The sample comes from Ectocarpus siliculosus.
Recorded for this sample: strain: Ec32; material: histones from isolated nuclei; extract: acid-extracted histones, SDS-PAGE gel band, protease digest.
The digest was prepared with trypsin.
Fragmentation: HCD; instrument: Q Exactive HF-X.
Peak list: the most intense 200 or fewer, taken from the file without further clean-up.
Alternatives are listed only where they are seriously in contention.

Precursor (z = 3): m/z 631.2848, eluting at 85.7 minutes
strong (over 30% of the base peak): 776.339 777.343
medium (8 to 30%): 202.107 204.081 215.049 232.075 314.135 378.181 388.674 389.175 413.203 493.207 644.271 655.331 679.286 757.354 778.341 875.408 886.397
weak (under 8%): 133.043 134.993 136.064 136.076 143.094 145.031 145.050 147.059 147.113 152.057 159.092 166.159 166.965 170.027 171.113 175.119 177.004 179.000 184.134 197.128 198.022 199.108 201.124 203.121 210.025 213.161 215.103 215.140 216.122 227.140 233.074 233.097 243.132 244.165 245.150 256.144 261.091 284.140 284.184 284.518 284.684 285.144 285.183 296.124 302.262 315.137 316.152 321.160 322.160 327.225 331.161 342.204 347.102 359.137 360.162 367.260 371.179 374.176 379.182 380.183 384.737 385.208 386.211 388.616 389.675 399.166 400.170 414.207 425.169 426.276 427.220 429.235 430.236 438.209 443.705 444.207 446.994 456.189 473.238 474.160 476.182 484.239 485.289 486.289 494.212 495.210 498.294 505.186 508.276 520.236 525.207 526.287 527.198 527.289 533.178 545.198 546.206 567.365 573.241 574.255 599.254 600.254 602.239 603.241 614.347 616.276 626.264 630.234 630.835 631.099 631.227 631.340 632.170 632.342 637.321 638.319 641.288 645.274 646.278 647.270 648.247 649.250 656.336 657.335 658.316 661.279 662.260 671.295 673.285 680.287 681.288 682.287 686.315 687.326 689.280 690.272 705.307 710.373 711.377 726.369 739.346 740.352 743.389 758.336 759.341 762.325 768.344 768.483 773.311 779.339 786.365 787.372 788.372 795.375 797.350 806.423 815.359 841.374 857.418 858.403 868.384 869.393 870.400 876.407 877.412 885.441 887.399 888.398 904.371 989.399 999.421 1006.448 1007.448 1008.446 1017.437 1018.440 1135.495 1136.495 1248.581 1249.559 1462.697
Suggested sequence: AC[Carbamidomethyl]PTDVLEMVPWDGC[Propionamide]K
ID confidence: 90%
Modified residues: carbamidomethylation on C2 and propionamide on C15 | Chemical formula: C81H126N20O26S3 | Precursor error: +0.6 ppm | Bond coverage: 12 of 15 | Neutral mass: 1890.833 Da | Residues the ladder does not order: A1-C2, P3-D5
Peak identities: y1 at 147.113, y2 at 321.160, y3 at 378.181, y4 at 493.207, y5 at 679.286, y6 at 776.339, y6++ at 388.674, y7 at 875.408, y7++ at 438.209, y8 at 1006.448, y9 at 1135.495, y10 at 1248.581, b2 at 232.075, b5 at 545.198, b6 at 644.271, b7 at 757.354, b8 at 886.397, b9 at 1017.437, y4-NH3 at 476.182, y5-H2O at 661.279, y5-NH3 at 662.260, y6-H2O at 758.336, y10-NH3++ at 616.276, b6-H2O at 626.264, b7-H2O at 739.346, b8-H2O at 868.384, b9-H2O at 999.421, a2 at 204.081, a8 at 858.403, int(PT-CO) at 171.113, int(VP) at 197.128, int(PT) at 199.108, int(VL) at 213.161, int(DV) at 215.103, int(LE-CO) at 215.140, int(EM-CO) at 233.097, int(LE) at 243.132, int(PW-CO) at 256.144, int(EM) at 261.091, int(PW) at 284.140, int(PTD-H2O) at 296.124, int(PTD) at 314.135, int(TDV) at 316.152, int(VLE) at 342.204, int(DGC[Propionamide]) at 347.102, int(C[Carbamidomethyl]PT) at 359.137, int(LEM) at 374.176, int(PWD) at 399.166, int(PTDV) at 413.203, int(TDVL) at 429.235, int(PWDG) at 456.189, int(PTDVL) at 526.287, int(WDGC[Propionamide]) at 533.178, int(PWDGC[Propionamide]) at 630.234, int(PTDVLE) at 655.331, immonium C(cam) at 133.043, immonium W at 159.092, int(PTD) isotope at 315.137, y2 isotope at 322.160, y3 isotope at 379.182, y3 2nd isotope at 380.183, y6++ isotope at 389.175, y6++ 2nd isotope at 389.675, int(PWD) isotope at 400.170, int(PTDV) isotope at 414.207, y4 isotope at 494.212, int(PTDVL) isotope at 527.289, b5 isotope at 546.206, b6 isotope at 645.274, b6 2nd isotope at 646.278, int(PTDVLE) isotope at 656.336, int(PTDVLE) 2nd isotope at 657.335, y5 isotope at 680.287, y5 2nd isotope at 681.288, y5 3rd isotope at 682.287, y6-H2O isotope at 759.341, y6 isotope at 777.343, y6 2nd isotope at 778.341, y6 3rd isotope at 779.339, b8-H2O isotope at 869.393, b8-H2O 2nd isotope at 870.400, y7 isotope at 876.407, y7 2nd isotope at 877.412, b8 isotope at 887.399, b8 2nd isotope at 888.398, y8 isotope at 1007.448, y8 2nd isotope at 1008.446, b9 isotope at 1018.440, y9 isotope at 1136.495